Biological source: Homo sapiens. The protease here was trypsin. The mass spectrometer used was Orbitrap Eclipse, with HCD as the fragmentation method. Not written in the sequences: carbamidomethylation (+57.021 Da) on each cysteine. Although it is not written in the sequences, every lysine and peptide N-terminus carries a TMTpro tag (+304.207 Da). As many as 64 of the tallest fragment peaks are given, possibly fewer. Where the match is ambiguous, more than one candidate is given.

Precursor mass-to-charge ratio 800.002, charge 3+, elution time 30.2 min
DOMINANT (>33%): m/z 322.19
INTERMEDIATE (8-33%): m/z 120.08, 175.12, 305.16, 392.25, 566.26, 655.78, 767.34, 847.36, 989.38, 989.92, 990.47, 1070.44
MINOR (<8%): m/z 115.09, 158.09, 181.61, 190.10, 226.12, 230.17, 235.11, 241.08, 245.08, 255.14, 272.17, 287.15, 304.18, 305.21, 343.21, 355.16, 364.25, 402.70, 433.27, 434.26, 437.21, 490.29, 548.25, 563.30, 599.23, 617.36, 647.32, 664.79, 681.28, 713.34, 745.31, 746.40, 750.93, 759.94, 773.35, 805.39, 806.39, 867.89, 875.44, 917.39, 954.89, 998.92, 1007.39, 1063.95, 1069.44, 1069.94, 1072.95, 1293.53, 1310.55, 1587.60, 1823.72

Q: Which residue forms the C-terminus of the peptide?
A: Arginine (R)

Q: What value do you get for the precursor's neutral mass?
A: Neutral mass = 3 × (m/z − 1.00728) = 2396.984 Da.

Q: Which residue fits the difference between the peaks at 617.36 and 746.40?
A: The distance between the peaks is 129.04, which fits the residue mass of glutamate (E), 129.04.

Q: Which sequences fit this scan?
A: SPQEEDFRCPS(ph)DEDFR
Est. probability: 0.99

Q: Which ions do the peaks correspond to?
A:
m/z 175.12: y1
m/z 322.19: y2
m/z 437.21: y3
m/z 566.26: y4
m/z 681.28: y5
m/z 392.25: b1
m/z 617.36: b3
m/z 746.40: b4
m/z 875.44: b5
m/z 990.47: b6
m/z 647.32: b8++
m/z 158.09: y1-NH3
m/z 304.18: y2-H2O
m/z 305.16: y2-NH3
m/z 548.25: y4-H2O
m/z 847.36: y7-H3PO4
m/z 1007.39: y8-H3PO4
m/z 1310.55: y10-H3PO4
m/z 655.78: y10-H3PO4++
m/z 954.89: y15-H3PO4++
m/z 867.89: b12-H3PO4++
m/z 989.92: b14-H3PO4++
m/z 364.25: a1
m/z 767.34: precursor-H3PO4+++
m/z 226.12: PQ internal
m/z 245.08: ED internal
m/z 355.16: PQE internal
m/z 599.23: PQEED internal
m/z 120.08: F immonium
m/z 305.21: intact tag

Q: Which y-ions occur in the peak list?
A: y1, y2, y3, y4 and y5.

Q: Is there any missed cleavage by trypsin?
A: 1, C-terminal to R8.